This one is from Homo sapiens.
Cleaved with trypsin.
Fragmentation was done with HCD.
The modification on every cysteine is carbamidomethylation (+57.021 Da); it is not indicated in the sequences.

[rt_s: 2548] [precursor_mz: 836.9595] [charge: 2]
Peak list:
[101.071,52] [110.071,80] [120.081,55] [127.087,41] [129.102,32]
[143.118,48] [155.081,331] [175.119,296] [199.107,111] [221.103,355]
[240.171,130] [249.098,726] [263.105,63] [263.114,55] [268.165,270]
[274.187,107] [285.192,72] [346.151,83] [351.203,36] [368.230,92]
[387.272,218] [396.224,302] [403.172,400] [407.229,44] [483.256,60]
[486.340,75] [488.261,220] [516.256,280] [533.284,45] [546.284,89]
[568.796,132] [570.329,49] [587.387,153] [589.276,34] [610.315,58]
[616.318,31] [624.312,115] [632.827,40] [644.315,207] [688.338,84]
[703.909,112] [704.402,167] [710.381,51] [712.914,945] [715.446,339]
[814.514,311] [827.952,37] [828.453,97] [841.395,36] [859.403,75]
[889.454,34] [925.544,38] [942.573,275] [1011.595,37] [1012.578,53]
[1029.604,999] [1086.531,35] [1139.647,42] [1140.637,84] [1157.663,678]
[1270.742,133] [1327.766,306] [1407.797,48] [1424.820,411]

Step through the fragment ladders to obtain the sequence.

The precursor at m/z 836.9595 with charge 2+ has a neutral mass of 1671.904 Da.

y series from the C-terminal end, starting value H2O + H+ (19.018):
y1 175.119: +156.101 = R
y2 274.187: +99.068 = V
y3 387.272: +113.085 = L/I
y4 486.340: +99.068 = V
y5 587.387: +101.047 = T
y6 715.446: +128.059 = Q
y7 814.514: +99.068 = V
y8 942.573: +128.059 = Q
y9 1029.604: +87.031 = S
y10 1157.663: +128.059 = Q
y11 1270.742: +113.079 = L/I
y12 1327.766: +57.024 = G
y13 1424.820: +97.054 = P
Interval from the last y ion to the full peptide (MH+): 248.09 = a gap (could be M(+15.99) + T, in either order)

The b series goes from the N-terminus, and its starting value is a proton (1.007):
b2 249.098: +248.091 = a gap (could be M(+15.99) + T, in either order)
b3 346.151: +97.053 = P
b4 403.172: +57.021 = G
b5 516.256: +113.084 = L/I
b6 644.315: +128.059 = Q
b8 859.403: +215.088 = a gap (could be N + T, or Q + S, in either order)
b10 1086.531: +227.128 = a gap (could be A + R, or L/I + N, or Q + V, in either order)

Result: {248.091}PGLQSQVQTVLVR, incomplete where a mass is shown. Leu and Ile weigh the same, so both are written L.

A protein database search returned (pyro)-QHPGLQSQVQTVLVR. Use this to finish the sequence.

Gap 248.091 -> (pyro)-QH (248.091)
Peptide mass: 1671.906 Da (calculated).

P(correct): 99%
Ion assignments:
* 101.071 = immonium Q
* 110.071 = immonium H
* 127.087 = internal-PG-CO
* 155.081 = internal-PG
* 175.119 = y1+
* 221.103 = a2+
* 249.098 = b2+
* 268.165 = internal-PGL
* 274.187 = y2+
* 346.151 = b3+
* 387.272 = y3+
* 396.224 = internal-PGLQ
* 403.172 = b4+
* 483.256 = internal-PGLQS
* 486.340 = y4+
* 488.261 = a5+
* 516.256 = b5+
* 570.329 = y10-H2O++
* 587.387 = y5+
* 616.318 = a6+
* 644.315 = b6+
* 703.909 = y13-H2O++
* 704.402 = y13-NH3++
* 712.914 = y13++
* 715.446 = y6+
* 814.514 = y7+
* 827.952 = p-H2O++
* 828.453 = p-NH3++
* 841.395 = b8-H2O+
* 859.403 = b8+
* 925.544 = y8-NH3+
* 942.573 = y8+
* 1011.595 = y9-H2O+
* 1012.578 = y9-NH3+
* 1029.604 = y9+
* 1086.531 = b10+
* 1139.647 = y10-H2O+
* 1140.637 = y10-NH3+
* 1157.663 = y10+
* 1270.742 = y11+
* 1327.766 = y12+
* 1407.797 = y13-NH3+
* 1424.820 = y13+